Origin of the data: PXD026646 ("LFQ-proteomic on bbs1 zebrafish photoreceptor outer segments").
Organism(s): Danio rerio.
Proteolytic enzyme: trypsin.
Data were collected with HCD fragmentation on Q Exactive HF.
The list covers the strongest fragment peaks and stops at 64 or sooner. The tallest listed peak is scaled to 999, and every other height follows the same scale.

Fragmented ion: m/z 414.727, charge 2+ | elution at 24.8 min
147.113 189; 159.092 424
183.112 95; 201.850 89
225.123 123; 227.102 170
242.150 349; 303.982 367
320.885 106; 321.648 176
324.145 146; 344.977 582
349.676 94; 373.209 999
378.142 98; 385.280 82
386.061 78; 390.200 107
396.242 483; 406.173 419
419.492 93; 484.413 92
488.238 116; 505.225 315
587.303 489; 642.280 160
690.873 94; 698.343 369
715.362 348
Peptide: IQVDPEK (high)
Share of listed intensity explained: 45%
Bond coverage: 5 of 6
Protein's organism: Danio rerio
Neutral mass: 827.439 Da
Stretches of unproven order: P5-E6
Assigned peaks: 147.113 (y_1), 373.209 (y_3), 488.238 (y_4), 587.303 (y_5), 715.362 (y_6), 242.150 (b_2), 698.343 (y_6-NH3), 349.676 (y_6-NH3(2+)), 225.123 (b_2-NH3), 227.102 (PE internal)